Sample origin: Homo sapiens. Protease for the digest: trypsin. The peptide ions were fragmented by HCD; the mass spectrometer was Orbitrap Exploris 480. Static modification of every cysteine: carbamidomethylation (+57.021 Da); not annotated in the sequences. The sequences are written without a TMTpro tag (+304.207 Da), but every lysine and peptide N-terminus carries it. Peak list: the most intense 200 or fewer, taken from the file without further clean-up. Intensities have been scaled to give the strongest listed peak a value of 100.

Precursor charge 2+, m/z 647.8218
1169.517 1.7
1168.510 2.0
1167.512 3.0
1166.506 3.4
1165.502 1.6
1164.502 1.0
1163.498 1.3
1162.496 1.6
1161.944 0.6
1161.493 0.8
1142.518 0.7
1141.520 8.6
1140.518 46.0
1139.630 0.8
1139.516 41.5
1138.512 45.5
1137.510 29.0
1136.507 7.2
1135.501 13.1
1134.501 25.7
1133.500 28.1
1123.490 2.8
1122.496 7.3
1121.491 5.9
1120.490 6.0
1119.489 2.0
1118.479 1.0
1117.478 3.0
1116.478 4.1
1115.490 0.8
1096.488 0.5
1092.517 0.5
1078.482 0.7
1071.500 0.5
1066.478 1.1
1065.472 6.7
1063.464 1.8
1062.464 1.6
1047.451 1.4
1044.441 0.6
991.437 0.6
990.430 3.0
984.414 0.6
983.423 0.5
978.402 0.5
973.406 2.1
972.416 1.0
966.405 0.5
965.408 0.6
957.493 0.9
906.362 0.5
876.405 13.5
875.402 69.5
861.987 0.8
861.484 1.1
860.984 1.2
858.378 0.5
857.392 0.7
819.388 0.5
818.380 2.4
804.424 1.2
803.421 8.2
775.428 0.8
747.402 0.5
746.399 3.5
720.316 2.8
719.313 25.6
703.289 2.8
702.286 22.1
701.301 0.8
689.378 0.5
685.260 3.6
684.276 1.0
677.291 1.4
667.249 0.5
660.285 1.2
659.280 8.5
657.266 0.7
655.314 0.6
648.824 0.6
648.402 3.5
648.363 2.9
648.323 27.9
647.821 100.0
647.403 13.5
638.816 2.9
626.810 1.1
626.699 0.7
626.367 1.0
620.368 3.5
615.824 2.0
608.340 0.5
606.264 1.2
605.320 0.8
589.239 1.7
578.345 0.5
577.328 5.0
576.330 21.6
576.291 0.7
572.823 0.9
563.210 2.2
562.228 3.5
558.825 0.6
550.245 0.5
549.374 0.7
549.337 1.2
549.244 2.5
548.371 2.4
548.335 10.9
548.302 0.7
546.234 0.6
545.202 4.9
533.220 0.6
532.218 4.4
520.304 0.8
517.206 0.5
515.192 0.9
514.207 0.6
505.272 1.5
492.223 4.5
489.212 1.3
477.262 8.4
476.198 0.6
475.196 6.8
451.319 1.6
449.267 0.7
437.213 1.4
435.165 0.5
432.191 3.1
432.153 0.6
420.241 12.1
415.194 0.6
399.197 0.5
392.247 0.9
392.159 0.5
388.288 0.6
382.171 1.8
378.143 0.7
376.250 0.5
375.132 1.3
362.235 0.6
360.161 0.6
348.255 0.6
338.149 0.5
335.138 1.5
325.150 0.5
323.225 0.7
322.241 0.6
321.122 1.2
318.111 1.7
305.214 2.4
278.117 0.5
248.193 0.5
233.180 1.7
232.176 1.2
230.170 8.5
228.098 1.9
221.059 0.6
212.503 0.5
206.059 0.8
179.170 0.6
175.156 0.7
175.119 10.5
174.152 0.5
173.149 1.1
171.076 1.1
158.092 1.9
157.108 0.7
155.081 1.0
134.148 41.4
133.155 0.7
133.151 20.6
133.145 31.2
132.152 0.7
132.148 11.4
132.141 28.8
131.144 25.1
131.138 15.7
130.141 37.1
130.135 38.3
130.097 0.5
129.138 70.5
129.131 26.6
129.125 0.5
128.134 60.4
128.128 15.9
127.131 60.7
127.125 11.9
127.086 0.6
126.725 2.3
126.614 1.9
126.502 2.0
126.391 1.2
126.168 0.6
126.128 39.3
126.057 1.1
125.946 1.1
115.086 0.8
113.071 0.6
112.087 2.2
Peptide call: DGVP[+15.9949]GGP[+15.9949]GM[+15.9949]R (likely, 75%); or something unlisted (unlikely, 25%)
Ion assignments:
mz,ion
175.119,y1
492.223,y4
549.244,y5
606.264,y6
719.313,y7
360.161,y7(2+)
818.380,y8
875.402,y9
420.241,b1
477.262,b2
576.330,b3
689.378,b4
746.399,b5
803.421,b6
157.108,y1-H2O
158.092,y1-NH3
475.196,y4-NH3
532.218,y5-NH3
589.239,y6-NH3
655.314,y7-CH4SO
702.286,y7-NH3
858.378,y9-NH3
392.247,a1
449.267,a2
548.335,a3
775.428,a6
615.824,prec-CH4SO(2+)
638.816,prec-H2O(2+)
647.821,prec(2+)
171.076,internal P[+15.9949]G
228.098,internal P[+15.9949]GG
318.111,internal P[+15.9949]GM[+15.9949]
375.132,internal GP[+15.9949]GM[+15.9949]
545.202,internal P[+15.9949]GGP[+15.9949]GM[+15.9949]
112.087,immonium R-NH3
305.214,whole tag
126.128,tag reporter
127.125,tag reporter
127.131,tag reporter
128.128,tag reporter
128.134,tag reporter
129.125,tag reporter
129.131,tag reporter
129.138,tag reporter
130.135,tag reporter
130.141,tag reporter
131.138,tag reporter
131.144,tag reporter
132.141,tag reporter
132.148,tag reporter
132.152,tag reporter
133.145,tag reporter
133.151,tag reporter
133.155,tag reporter
134.148,tag reporter
476.198,y4-NH3 iso1
533.220,y5-NH3 iso1
549.337,a3 iso1
550.245,y5 iso1
648.323,prec(2+) iso1
648.824,prec(2+) iso2
703.289,y7-NH3 iso1
720.316,y7 iso1
747.402,b5 iso1
804.424,b6 iso1
819.388,y8 iso1
876.405,y9 iso1